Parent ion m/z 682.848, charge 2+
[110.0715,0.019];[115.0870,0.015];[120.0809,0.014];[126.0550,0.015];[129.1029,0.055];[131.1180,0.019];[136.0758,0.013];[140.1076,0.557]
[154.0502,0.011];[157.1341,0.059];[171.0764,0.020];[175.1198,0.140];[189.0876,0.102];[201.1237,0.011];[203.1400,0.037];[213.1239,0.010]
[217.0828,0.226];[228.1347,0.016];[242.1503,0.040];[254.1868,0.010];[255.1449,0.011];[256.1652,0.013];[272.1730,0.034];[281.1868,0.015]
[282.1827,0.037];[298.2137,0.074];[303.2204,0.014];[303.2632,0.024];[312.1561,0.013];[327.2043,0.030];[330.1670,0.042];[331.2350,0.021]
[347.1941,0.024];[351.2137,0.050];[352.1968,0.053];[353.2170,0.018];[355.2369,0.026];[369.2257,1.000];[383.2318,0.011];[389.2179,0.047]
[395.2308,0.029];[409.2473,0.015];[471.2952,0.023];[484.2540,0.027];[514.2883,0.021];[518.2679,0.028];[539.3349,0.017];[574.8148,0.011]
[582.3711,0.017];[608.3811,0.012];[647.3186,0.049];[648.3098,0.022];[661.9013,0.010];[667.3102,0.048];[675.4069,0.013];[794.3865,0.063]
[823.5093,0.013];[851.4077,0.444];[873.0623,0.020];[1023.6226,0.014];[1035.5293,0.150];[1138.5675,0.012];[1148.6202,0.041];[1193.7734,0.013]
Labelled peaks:
imm(F)	120.0809
imm(Y)	136.0758
y1	175.1198
a2	189.0876
b2	217.0828
int. K[+56.0262]G	242.1503
y2-NH3	255.1449
y2	272.1730
int. IK[+56.0262]	298.2137
b3-H2O	312.1561
b3	330.1670
y3-H2O	351.2137
y3-NH3	352.1968
int. IK[+56.0262]G	355.2369
y3	369.2257
int. K[+56.0262]GF	389.2179
y4	484.2540
b4	514.2883
y8(2+)	518.2679
y9(2+)	574.8148
y5	647.3186
y6	794.3865
y7	851.4077
y8	1035.5293
y9	1148.6202
Leading candidate: SEIK[+56.0262]GFYDPPR (0.90)
Mods: propionylation on K4
Monoisotopic mass: 1363.6772 Da
Bond coverage: 9 of 10
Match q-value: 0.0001
From protein: Heterogeneous nuclear ribonucleoprotein H3 (HNRNPH3, P31942)
Order not shown by the fragments: S1-E2

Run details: This sample is of Homo sapiens origin. Sample conditions: strain: U2OS; material: cells (histone gel bands from total extract). Peptides were produced with trypsin as the protease. Note that the data were acquired on Q Exactive HF with HCD fragmentation.